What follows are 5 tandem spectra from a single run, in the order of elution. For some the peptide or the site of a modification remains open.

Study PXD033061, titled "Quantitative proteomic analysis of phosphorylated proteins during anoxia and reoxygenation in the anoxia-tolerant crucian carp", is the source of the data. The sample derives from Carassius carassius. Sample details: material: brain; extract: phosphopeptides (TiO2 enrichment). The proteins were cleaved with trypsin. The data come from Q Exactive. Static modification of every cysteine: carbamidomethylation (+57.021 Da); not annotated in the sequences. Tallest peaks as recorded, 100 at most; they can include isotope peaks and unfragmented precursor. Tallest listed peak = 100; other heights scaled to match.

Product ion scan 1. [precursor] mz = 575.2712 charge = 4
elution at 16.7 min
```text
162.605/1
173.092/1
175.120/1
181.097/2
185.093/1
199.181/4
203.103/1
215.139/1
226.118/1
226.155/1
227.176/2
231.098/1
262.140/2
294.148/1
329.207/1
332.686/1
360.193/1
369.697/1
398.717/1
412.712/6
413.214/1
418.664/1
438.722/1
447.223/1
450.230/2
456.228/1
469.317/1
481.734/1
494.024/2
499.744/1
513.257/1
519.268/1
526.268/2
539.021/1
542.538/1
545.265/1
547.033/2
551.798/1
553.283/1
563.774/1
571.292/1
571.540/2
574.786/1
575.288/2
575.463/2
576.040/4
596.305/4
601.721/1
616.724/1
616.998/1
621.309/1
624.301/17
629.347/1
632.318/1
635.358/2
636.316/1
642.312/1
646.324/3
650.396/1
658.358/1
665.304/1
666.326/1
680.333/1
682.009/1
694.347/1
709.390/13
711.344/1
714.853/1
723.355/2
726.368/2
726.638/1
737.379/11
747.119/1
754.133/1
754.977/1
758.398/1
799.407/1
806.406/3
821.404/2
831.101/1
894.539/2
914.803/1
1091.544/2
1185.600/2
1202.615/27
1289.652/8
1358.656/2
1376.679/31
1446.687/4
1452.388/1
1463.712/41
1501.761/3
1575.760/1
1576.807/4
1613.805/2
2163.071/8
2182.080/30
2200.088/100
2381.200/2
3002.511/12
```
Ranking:
- GS[Phospho]FRGHLSSSPQRPHHSSTR - high
Peak annotations: 175.120 (y1); 185.093 (int. SP); 226.118 (int. PQ); 294.148 (y5 2+); 412.712 (b8-H3PO4 2+); 413.214 (b8-H3PO4 2+ isotope); 450.230 (y4); 456.228 (b9-H3PO4 2+); 499.744 (b10-H3PO4 2+); 519.268 (y18 4+); 526.268 (y14 3+); 553.283 (y9 2+); 624.301 (b6-H3PO4); 636.316 (y11-H2O 2+); 680.333 (y12-NH3 2+); 723.355 (y13-H2O 2+); 737.379 (b7-H3PO4); 821.404 (y7); 1185.600 (y10-NH3); 1202.615 (y10); 1289.652 (y11); 1358.656 (y12-H2O); 1376.679 (y12); 1446.687 (y13-NH3); 1463.712 (y13); 1576.807 (y14); 1613.805 (b15-H3PO4)

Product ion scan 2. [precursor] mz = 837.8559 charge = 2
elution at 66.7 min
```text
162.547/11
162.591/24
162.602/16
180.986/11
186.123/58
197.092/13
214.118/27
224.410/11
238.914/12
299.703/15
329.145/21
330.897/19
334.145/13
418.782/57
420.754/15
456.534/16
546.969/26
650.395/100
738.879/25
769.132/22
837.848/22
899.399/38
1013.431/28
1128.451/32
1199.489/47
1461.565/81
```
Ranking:
- NVDFADNGTFTCDAK - high
Peak annotations: 186.123 (a2); 197.092 (b2-NH3); 214.118 (b2); 329.145 (b3); 837.848 (parent 2+); 899.399 (y8); 1013.431 (y9); 1128.451 (y10); 1199.489 (y11); 1461.565 (y13)

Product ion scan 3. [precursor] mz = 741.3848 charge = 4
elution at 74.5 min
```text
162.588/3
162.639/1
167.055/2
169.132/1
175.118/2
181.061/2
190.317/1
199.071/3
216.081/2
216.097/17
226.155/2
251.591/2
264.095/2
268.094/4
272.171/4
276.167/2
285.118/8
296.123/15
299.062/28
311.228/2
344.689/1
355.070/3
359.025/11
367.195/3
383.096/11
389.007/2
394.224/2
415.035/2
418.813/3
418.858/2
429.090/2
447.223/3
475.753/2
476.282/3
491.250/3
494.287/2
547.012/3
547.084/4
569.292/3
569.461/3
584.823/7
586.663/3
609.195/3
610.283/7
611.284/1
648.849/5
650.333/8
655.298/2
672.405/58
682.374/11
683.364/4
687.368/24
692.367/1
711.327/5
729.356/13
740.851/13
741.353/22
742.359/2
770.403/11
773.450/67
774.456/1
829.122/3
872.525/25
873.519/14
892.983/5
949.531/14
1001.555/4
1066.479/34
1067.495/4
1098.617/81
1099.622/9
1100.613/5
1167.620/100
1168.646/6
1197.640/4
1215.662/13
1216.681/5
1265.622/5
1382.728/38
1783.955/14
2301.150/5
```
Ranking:
- KPLPDHVSIVEPKDEVLPTT[Phospho]PVSEQK - high
Peak annotations: 226.155 (b2); 276.167 (b5 2+); 344.689 (b6 2+); 394.224 (b7 2+); 491.250 (y4); 494.287 (b9 2+); 687.368 (y6); 770.403 (y7-H3PO4); 1066.479 (y9); 1197.640 (b11-H2O); 1215.662 (b11); 1783.955 (b16)

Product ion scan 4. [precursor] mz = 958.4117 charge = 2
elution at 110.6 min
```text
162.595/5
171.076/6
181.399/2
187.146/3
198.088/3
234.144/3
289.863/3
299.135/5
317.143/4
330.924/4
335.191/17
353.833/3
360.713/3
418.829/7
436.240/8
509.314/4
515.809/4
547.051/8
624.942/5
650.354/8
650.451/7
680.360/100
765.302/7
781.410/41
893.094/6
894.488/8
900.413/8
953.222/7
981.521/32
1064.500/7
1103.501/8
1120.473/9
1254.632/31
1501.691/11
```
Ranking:
- STQSCGS[Phospho]FSITPFTTSK - high
- STQS[Phospho]CGSFSITPFTTSK - very low
Positional isomers that this scan does not fully resolve.
Peak annotations (best match): 171.076 (b2-H2O); 234.144 (y2); 299.135 (b3-H2O); 317.143 (b3); 335.191 (y3); 436.240 (y4); 680.360 (y6); 781.410 (y7); 894.488 (y8); 981.521 (y9); 1254.632 (y12-H3PO4); 1501.691 (y14-H3PO4)

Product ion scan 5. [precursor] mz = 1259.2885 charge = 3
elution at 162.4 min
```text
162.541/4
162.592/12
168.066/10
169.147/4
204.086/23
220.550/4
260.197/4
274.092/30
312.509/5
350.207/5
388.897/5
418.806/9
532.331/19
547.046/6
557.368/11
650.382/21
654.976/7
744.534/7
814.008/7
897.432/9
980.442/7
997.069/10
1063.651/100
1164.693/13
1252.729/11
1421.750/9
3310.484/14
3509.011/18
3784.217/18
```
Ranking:
- VGIVEQTSATSGDSDDAAPVGSSLLS[Phospho]STPPAQISPLLK - very low
- VGIVEQTSATSGDSDDAAPVGSS[Phospho]LLSSTPPAQISPLLK - very low
- VGIVEQTSATSGDSDDAAPVGS[Phospho]SLLSSTPPAQISPLLK - very low
- VGIVEQTSATSGDSDDAAPVGSSLLSS[Phospho]TPPAQISPLLK - very low
Positional isomers that this scan does not fully resolve.
Peak annotations (best match): 260.197 (y2); 532.331 (y10 2+); 557.368 (y5); 1063.651 (y10); 1164.693 (y11)